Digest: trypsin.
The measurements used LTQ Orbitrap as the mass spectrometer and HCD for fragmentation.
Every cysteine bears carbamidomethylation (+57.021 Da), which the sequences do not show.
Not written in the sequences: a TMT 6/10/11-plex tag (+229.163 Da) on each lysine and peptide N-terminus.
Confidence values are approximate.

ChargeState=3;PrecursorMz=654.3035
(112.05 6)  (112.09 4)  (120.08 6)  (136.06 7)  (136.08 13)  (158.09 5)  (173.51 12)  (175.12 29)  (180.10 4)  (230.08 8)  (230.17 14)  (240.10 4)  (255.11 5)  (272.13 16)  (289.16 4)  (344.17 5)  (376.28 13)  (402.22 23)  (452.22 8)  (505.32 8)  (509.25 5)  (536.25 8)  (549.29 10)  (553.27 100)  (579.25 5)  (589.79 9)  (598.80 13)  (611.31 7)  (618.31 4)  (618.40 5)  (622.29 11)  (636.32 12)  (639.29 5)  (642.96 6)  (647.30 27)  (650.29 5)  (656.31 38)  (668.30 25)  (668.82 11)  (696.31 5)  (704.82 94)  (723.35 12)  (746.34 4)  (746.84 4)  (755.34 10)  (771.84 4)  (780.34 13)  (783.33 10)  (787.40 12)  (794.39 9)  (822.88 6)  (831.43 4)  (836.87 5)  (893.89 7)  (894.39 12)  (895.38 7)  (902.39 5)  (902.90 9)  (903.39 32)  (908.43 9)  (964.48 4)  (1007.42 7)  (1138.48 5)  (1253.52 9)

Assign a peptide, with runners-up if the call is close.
{"GDFSSANNRDN(+0.98)TYNR": "99%"}

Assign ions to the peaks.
[(553.27, "y4"), (704.82, "b11++"), (175.12, "y1"), (647.30, "b10++"), (668.30, "y5"), (402.22, "b2"), (272.13, "y2-NH3"), (230.17, "tag ion"), (780.34, "y13++"), (136.08, "Y immonium"), (894.39, "b14++ isotope"), (636.32, "b4"), (723.35, "b5"), (783.33, "y6"), (549.29, "b3"), (755.34, "b12++"), (589.79, "b9++"), (794.39, "b6"), (908.43, "b7"), (536.25, "y4-NH3"), (452.22, "y3"), (893.89, "b14++"), (120.08, "F immonium"), (650.29, "y5-H2O"), (158.09, "y1-NH3"), (836.87, "b13++"), (746.84, "b12-H2O++ isotope"), (746.34, "b12-H2O++"), (112.09, "R-NH3 immonium"), (771.84, "y13-NH3++"), (618.31, "b4-H2O"), (289.16, "y2")]

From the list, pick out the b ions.
b2, b3, b4, b5, b6, b7, b9, b10, b11, b12, b13 and b14.

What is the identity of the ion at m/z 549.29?
What appears at m/z 549.29 is b3, namely the first 3 residues (GDF), charge 1+.

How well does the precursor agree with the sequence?
The computed m/z is 654.3031; the error is therefore +0.7 ppm.

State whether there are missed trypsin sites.
1, namely after R9.